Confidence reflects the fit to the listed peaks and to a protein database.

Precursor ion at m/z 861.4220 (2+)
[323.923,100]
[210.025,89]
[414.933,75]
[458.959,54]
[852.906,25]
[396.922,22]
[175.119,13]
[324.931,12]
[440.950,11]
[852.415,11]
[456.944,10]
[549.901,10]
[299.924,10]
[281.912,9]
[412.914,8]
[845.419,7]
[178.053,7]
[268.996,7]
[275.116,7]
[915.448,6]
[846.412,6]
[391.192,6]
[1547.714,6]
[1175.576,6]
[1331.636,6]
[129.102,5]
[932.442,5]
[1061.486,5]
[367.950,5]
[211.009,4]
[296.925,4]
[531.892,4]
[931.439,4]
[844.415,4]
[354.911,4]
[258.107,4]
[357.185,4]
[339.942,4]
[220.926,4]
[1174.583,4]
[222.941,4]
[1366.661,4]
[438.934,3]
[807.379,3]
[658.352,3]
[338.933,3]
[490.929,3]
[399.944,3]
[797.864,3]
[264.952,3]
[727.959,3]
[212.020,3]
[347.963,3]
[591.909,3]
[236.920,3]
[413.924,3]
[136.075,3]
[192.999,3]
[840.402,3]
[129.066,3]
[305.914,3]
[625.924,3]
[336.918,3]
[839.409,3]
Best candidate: RAESTIQELSSESER
Certainty: 0.90
Formula: C68H116N22O30; Calculated mass: 1720.8228 Da; Precursor mass error: +3.9 ppm; Matched intensity: 13%; Observed mass: 1720.829 Da; Stretches of unproven order: R1-E3, S4-I6, Q7-E8, L9-E12, S13-E14
Matched peaks:
[323.923,100] n/a
[210.025,89] n/a
[414.933,75] n/a
[458.959,54] n/a
[852.906,25] precursor-NH3++
[396.922,22] n/a
[175.119,13] y1
[324.931,12] n/a
[440.950,11] n/a
[852.415,11] precursor-H2O++
[456.944,10] n/a
[549.901,10] n/a
[299.924,10] n/a
[281.912,9] n/a
[412.914,8] n/a
[845.419,7] n/a
[178.053,7] n/a
[268.996,7] n/a
[275.116,7] n/a
[915.448,6] b8
[846.412,6] n/a
[391.192,6] y3
[1547.714,6] b14
[1175.576,6] n/a
[1331.636,6] b12
[129.102,5] n/a
[932.442,5] n/a
[1061.486,5] n/a
[367.950,5] n/a
[211.009,4] n/a
[296.925,4] n/a
[531.892,4] n/a
[931.439,4] n/a
[844.415,4] n/a
[354.911,4] n/a
[258.107,4] n/a
[357.185,4] b3
[339.942,4] n/a
[220.926,4] n/a
[1174.583,4] n/a
[222.941,4] n/a
[1366.661,4] n/a
[438.934,3] n/a
[807.379,3] y7
[658.352,3] b6
[338.933,3] n/a
[490.929,3] n/a
[399.944,3] n/a
[797.864,3] n/a
[264.952,3] n/a
[727.959,3] n/a
[212.020,3] n/a
[347.963,3] n/a
[591.909,3] n/a
[236.920,3] n/a
[413.924,3] n/a
[136.075,3] n/a
[192.999,3] n/a
[840.402,3] n/a
[129.066,3] n/a
[305.914,3] n/a
[625.924,3] n/a
[336.918,3] n/a
[839.409,3] n/a

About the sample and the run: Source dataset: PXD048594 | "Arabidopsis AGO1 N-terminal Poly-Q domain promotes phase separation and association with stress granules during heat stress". Source organism: Arabidopsis thaliana. GFP-AGO1 was immunoprecipitated from Arabidopsis seedlings after 1 h heat stress at 37°C and its interacting proteins were identified by mass spectrometry. Enrichment was measured against Col-0 and GFP-only control IPs. Recorded for this sample: material: seedlings, GFP immunoprecipitate. Digestion of the proteins employed trypsin. The mass spectrometer was Q Exactive Plus.